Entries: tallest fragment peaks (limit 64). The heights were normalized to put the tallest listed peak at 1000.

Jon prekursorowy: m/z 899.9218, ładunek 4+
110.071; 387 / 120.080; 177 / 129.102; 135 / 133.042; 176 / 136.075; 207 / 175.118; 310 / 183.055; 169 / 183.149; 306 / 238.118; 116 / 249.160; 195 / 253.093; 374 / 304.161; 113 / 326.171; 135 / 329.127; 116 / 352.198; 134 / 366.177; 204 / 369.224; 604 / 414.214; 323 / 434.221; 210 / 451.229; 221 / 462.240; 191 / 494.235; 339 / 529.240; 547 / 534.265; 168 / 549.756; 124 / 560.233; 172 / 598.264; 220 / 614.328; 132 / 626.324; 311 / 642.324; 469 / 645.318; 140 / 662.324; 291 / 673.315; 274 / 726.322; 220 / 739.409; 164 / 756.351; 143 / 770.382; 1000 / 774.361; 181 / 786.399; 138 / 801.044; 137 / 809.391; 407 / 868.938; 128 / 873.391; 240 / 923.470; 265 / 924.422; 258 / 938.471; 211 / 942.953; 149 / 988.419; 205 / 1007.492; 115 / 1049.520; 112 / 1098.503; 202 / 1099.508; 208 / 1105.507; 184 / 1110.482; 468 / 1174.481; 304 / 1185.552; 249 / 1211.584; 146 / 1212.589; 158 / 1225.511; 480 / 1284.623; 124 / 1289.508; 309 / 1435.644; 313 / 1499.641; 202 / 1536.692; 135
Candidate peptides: {"YIHDIQPAC[Carbamidomethyl]LIGNNHHITPIDGEDFQM[Oxidation]FER": "99%"}
PTMs: carbamidomethylation on C9 and oxidation on M27 | Chemical formula: C158H234N44O49S2 | Theoretical neutral mass: 3595.6613 Da | Intensity explained: 72% | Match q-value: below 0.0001 | Measured neutral mass: 3595.658 Da | Residues whose order the peaks leave open: Y1-H3, I11-T18, P19-I20, G22-E23
Ions assigned: 110.071 immonium H, 120.080 immonium F, 133.042 immonium C(cam), 136.075 immonium Y, 175.118 y1+, 249.160 a2+, 253.093 HD internal, 304.161 y2+, 326.171 PID internal, 329.127 PAC[Carbamidomethyl] internal, 352.198 HIT internal, 366.177 IHD internal, 414.214 b3+, 434.221 b7++, 451.229 y3+, 494.235 HDIQ internal, 529.240 b4+, 534.265 y4-CH4SO+, 549.756 b9++, 598.264 y4+, 614.328 a5+, 642.324 b5+, 662.324 y5-CH4SO+, 726.322 y5+, 770.382 b6+, 809.391 y6-CH4SO+, 873.391 y6+, 924.422 y7-CH4SO+, 938.471 b8+, 988.419 y7+, 1049.520 b18++, 1098.503 b9+, 1099.508 b9+ M+1, 1110.482 y9-CH4SO+, 1174.481 y9+, 1211.584 b10+, 1212.589 b10+ M+1, 1225.511 y10-CH4SO+, 1289.508 y10+, 1435.644 y12-CH4SO+, 1499.641 y12+, 1536.692 y13-CH4SO+

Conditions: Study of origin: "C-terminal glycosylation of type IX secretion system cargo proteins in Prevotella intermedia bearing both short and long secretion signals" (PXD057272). organism=Prevotella intermedia ATCC 25611 = DSM 20706. Sample conditions: strain: ATCC 25611; medium: brain-heart infusion and tryptic soy broth with hemin, vitamin K and cysteine; time: 24 h growth. Proteins were cut into peptides with trypsin. For these measurements the instrument was Orbitrap Fusion Lumos.